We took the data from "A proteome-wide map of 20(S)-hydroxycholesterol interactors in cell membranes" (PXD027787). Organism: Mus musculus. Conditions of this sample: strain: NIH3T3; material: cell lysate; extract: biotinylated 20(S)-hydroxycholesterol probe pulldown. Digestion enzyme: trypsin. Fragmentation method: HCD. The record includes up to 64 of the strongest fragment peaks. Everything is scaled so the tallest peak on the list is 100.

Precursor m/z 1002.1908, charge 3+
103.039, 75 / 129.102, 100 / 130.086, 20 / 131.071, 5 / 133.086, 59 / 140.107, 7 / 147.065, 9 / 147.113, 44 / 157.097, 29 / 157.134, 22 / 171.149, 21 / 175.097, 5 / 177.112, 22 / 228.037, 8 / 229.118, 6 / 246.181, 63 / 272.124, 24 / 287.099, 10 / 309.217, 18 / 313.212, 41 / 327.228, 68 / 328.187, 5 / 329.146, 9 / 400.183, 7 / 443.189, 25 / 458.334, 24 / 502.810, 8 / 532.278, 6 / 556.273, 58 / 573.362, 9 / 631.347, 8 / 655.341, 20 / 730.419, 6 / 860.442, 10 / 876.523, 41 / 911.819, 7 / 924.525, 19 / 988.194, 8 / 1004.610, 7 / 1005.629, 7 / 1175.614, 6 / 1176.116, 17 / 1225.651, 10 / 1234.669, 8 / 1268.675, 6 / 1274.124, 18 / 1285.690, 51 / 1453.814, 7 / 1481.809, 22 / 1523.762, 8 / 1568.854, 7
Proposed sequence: (carb)-IDGNLVIRPYTPVSSDDDKGFVDLVVK (prob. 90%)
Calculated monoisotopic mass: 3003.5553 Da; Error: -1.6 ppm; From protein: NADH-cytochrome b5 reductase 3 (Cyb5r3, Q9DCN2); Protein positions: 85-111; Observed mass: 3003.551 Da
Peak assignments:
129.102: a1
130.086: y1-17
147.113: y1
157.097: b1
229.118: int(DL)
246.181: y2
272.124: b2
287.099: int(DGN)
328.187: int(VDL)
329.146: b3
400.183: int(DGNL)
443.189: b4
458.334: y4
502.810: y9^2
556.273: b5
573.362: y5
655.341: b6
860.442: y16^2
876.523: y8
911.819: y25^3
924.525: b8
1004.610: y9
1175.614: y21^2
1176.116: y21^2 13C
1234.669: y11
1268.675: b11-17
1274.124: b23^2
1285.690: b11
1453.814: a13
1481.809: b13
1523.762: y14
1568.854: b14